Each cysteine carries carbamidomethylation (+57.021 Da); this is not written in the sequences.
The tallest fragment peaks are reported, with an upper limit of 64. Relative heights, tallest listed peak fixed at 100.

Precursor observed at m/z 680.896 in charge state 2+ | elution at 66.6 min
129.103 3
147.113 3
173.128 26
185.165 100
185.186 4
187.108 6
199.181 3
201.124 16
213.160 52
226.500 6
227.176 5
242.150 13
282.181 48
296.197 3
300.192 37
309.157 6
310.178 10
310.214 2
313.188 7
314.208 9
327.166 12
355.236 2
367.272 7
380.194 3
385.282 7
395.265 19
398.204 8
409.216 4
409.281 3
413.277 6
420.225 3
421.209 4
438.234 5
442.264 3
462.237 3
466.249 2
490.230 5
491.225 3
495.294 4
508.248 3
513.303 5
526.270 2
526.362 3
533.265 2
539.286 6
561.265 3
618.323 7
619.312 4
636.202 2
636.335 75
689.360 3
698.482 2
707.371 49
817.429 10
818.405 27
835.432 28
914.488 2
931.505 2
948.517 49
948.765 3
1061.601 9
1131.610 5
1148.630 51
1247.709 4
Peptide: IVSILQAPTQYK
Chance of being right: 0.99
Modifications: none
Molecular formula: C63H105N15O18
Share of listed intensity explained: 93%
Backbone bonds with an ion: 11 of 11
Measured neutral mass: 1359.777 Da
Order not fixed by the main ion series: none
Peak labels: y1 = 147.113 | y2 = 310.178 | y3 = 438.234 | y4 = 539.286 | y5 = 636.335 | y6 = 707.371 | y7 = 835.432 | y8 = 948.517 | y9 = 1061.601 | y10 = 1148.630 | y11 = 1247.709 | b2 = 213.160 | b3 = 300.192 | b4 = 413.277 | b5 = 526.362 | y1-H2O = 129.103 | y3-H2O = 420.225 | y3-NH3 = 421.209 | y5-H2O = 618.323 | y5-NH3 = 619.312 | y6-H2O = 689.360 | y7-H2O = 817.429 | y7-NH3 = 818.405 | y7-H2O^2+ = 409.216 | y8-NH3 = 931.505 | y8-NH3^2+ = 466.249 | y10-NH3 = 1131.610 | b3-H2O = 282.181 | b4-H2O = 395.265 | a2 = 185.165 | a4 = 385.282 | internal SI-CO = 173.128 | internal VS = 187.108 | internal IL-CO = 199.181 | internal SI = 201.124 | internal IL = 227.176 | internal LQ = 242.150 | internal SIL-H2O = 296.197 | internal PTQ-H2O = 309.157 | internal LQA = 313.188 | internal SIL = 314.208 | internal PTQ = 327.166 | internal ILQ = 355.236 | internal QAPT = 398.204 | internal SILQ = 442.264 | internal PTQY = 490.230

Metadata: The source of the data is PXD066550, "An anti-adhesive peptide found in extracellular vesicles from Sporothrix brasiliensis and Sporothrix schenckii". Source organism: Sporothrix sp. EVs lyophilized, bead-lysed in 8 M urea, reduced (DTT), alkylated (iodoacetamide), trypsin-digested, stage-tip desalted; nanoLC C18 90-min gradient on Orbitrap Exploris 480, DDA with HCD. Digestion of the proteins employed trypsin. Instrument: Orbitrap Exploris 480 (fragmentation by HCD).